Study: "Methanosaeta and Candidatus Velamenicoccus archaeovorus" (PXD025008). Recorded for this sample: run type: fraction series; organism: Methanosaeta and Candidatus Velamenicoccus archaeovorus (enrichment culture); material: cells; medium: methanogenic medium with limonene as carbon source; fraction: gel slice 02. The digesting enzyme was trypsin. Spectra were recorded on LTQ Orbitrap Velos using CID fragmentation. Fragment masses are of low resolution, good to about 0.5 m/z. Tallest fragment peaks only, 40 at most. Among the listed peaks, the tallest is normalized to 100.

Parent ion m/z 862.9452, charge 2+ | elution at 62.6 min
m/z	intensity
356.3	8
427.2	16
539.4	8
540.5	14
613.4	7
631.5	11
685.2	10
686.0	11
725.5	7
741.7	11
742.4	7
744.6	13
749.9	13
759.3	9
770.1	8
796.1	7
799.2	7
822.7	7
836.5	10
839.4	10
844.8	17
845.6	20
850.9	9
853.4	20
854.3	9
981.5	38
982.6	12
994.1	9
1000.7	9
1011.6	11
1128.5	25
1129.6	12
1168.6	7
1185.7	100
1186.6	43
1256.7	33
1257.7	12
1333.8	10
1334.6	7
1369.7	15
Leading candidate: ILELAGFQQDAFSSAK
Confidence: confident, 99%
PTMs: none; Theoretical neutral mass: 1723.8781 Da; Error: -1.3 ppm; Bond coverage: 10 of 15
Matched peaks: 356.3 b3, 427.2 y8 2+, 539.4 y5, 540.5 b5, 725.5 y7, 744.6 b7, 749.9 y14 2+, 836.5 y8-NH3, 853.4 y8, 981.5 y9, 1000.7 b9, 1128.5 y10, 1129.6 y10 13C, 1185.7 y11, 1256.7 y12, 1257.7 y12 13C, 1333.8 b12, 1334.6 b12 13C, 1369.7 y13